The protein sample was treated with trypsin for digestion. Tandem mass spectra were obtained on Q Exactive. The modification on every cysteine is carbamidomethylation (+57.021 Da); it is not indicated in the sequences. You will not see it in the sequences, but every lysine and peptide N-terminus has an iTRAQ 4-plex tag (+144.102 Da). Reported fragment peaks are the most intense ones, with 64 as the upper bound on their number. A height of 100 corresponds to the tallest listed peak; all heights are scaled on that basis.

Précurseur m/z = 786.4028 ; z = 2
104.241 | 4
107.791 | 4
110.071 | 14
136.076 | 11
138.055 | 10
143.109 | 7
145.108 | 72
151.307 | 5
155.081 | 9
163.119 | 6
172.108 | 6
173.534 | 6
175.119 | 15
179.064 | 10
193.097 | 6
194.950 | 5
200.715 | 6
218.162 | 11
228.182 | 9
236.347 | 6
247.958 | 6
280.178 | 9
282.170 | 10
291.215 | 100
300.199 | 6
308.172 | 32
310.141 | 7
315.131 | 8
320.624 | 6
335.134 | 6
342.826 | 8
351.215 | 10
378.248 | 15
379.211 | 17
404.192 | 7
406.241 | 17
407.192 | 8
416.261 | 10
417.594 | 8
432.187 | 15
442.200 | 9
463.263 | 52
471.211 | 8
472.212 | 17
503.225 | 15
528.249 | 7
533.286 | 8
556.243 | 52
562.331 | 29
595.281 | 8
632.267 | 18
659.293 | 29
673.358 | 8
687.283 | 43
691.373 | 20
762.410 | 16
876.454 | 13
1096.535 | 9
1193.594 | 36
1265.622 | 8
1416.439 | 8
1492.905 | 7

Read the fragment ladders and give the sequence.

A precursor at m/z 786.4028 with charge 2+ means a neutral mass of 1570.791 Da.

For the y series, read from the C-terminus and start from water plus a proton (19.018):
y1 291.215: +272.197 = K(+144.10)
y2 406.241: +115.026 = D
y3 463.263: +57.022 = G
y4 562.331: +99.068 = V
y5 691.373: +129.042 = E
y6 762.410: +71.037 = A
y7 876.454: +114.044 = N
y9 1096.535: +220.081 = a gap consistent with G + Y
y10 1193.594: +97.059 = P
Step from the final y ion to the whole peptide (MH+): 378.20 = a gap consistent with A + Y, or F + S, or H + P, after taking off the terminal +144.10

b ions in order from the N-terminus, measured from a proton (1.007):
b1 308.172: +307.165 = Y with the terminal +144.10
b2 379.211: +71.039 = A
b4 533.286: +154.075 = a gap consistent with G + P

From b 533.286, y 1096.535 and the neutral mass: 57.02 = G
From b 533.286, y 876.454 and the neutral mass: 163.07 = Y

The peptide matched here is YAPGYNAEVGDK; its mass is calculated as 1570.787 Da.

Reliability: firm
Ions assigned:
136.08,immonium Y
145.11,whole tag
155.08,internal PG
280.18,a1
291.22,y1
308.17,b1
315.13,internal NAE
335.13,internal GYN
351.22,a2
379.21,b2
406.24,y2
432.19,internal PGYN
463.26,y3
503.23,internal PGYNA
533.29,b4
562.33,y4
632.27,internal PGYNAE
673.36,y5-H2O
691.37,y5
762.41,y6
876.45,y7
1096.54,y9
1193.59,y10